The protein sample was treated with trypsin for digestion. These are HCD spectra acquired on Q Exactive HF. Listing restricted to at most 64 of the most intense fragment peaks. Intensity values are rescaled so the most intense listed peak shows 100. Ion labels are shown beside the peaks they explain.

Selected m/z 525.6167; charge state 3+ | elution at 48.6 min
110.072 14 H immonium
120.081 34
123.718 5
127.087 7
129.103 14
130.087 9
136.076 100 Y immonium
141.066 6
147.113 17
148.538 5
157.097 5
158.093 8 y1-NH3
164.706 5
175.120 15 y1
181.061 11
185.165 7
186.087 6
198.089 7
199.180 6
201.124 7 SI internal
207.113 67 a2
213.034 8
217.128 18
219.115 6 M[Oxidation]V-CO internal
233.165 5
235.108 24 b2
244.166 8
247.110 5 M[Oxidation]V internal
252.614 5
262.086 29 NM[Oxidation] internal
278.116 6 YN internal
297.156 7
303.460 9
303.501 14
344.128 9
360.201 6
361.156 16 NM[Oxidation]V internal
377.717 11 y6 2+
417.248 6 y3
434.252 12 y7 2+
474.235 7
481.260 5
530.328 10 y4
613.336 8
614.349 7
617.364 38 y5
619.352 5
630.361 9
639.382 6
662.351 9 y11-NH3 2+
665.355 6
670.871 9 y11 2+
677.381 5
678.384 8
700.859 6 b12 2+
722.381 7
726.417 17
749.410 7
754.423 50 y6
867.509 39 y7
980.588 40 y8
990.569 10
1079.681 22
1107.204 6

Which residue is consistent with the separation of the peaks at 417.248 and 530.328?
The spacing of 113.080 matches leucine or isoleucine (L/I), whose residue mass is 113.084.

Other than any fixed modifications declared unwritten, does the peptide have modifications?
Yes, the following: oxidation on M4.

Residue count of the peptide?
13 residues long.

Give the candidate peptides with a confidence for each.
- AYNM[Oxidation]VIIHSILER	0.99

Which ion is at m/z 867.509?
m/z 867.509 is assigned as y7, that is, the last 7 residues (IHSILER), charge 1+.

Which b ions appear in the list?
b2 and b12.

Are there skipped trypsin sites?
No missed sites.